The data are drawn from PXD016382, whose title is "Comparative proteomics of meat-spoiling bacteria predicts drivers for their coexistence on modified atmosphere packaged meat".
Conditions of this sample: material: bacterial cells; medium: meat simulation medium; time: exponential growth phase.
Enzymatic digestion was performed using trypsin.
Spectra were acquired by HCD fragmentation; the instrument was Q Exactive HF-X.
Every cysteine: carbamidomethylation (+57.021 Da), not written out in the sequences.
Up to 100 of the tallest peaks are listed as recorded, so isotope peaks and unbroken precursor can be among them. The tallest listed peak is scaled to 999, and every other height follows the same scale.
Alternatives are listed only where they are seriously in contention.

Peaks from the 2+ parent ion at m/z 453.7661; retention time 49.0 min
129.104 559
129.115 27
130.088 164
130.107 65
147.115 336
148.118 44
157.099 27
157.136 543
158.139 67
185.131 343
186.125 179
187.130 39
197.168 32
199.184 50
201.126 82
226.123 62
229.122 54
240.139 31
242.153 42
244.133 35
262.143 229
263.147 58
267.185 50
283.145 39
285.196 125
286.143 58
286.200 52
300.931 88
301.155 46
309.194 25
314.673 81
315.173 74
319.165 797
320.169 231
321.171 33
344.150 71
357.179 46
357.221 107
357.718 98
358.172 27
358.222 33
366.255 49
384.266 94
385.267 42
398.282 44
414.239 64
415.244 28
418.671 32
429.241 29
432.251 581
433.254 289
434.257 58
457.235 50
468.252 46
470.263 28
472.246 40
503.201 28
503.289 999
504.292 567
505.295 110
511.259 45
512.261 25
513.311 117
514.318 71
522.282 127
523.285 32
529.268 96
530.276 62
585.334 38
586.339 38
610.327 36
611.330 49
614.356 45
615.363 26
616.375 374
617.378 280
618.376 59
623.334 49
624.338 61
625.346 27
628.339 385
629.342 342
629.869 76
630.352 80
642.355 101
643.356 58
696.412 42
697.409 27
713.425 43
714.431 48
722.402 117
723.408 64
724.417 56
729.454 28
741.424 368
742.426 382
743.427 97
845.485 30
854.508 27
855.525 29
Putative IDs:
* AIVTPFMK, highly likely
PTMs: none
Precursor error: +14.5 ppm
Explained intensity: 21%
Bond coverage: 4 of 7
Species: Carnobacterium maltaromaticum
Stretches of unproven order: A1-I2, P5-M7
Interpreted peaks:
m/z 147.115: y1
m/z 522.282: y4
m/z 623.334: y5
m/z 722.402: y6
m/z 185.131: b2
m/z 129.104: y1-18
m/z 130.088: y1-17
m/z 157.136: a2
m/z 130.107: y1-18 M+1
m/z 148.118: y1 M+1
m/z 158.139: a2 M+1
m/z 523.285: y4 M+1
m/z 723.408: y6 M+1
m/z 724.417: y6 M+2
Looks chimeric with: VGKVEDILALGDK (3+), giving b2 157.099, y2 262.143, b3 285.196, y3 319.165, b4 384.266, y4 432.251, y5 503.289, b5 513.311, y6 616.375, b6 628.339, b7 741.424, b8 854.508